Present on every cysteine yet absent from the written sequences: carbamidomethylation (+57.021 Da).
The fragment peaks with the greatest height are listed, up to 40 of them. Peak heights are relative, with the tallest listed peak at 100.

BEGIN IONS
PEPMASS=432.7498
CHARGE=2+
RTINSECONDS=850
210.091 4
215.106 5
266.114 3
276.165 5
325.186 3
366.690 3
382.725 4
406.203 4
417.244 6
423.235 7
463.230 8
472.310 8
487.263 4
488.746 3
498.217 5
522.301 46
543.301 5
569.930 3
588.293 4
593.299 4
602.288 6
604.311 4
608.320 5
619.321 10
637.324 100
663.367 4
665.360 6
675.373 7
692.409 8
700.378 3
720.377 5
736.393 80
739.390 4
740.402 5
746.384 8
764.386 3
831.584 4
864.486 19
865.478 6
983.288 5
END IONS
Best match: KVDVFTR, 0.99
Mods: none; Elemental formula: C39H65N11O11; Calculated monoisotopic mass: 863.4865 Da; Precursor error: -1.7 ppm; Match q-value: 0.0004; Residues whose order the peaks leave open: T6-R7
Fragment ions: y(5) (637.324), y(6) (736.393), y(4) (522.301), precursor (864.486), y(5)-H2O (619.321), y(3) (423.235), y(2) (276.165), y(3)-NH3 (406.203), b(3)-H2O (325.186)

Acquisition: Peptides were produced with trypsin as the protease. For these measurements the instrument was timsTOF Pro.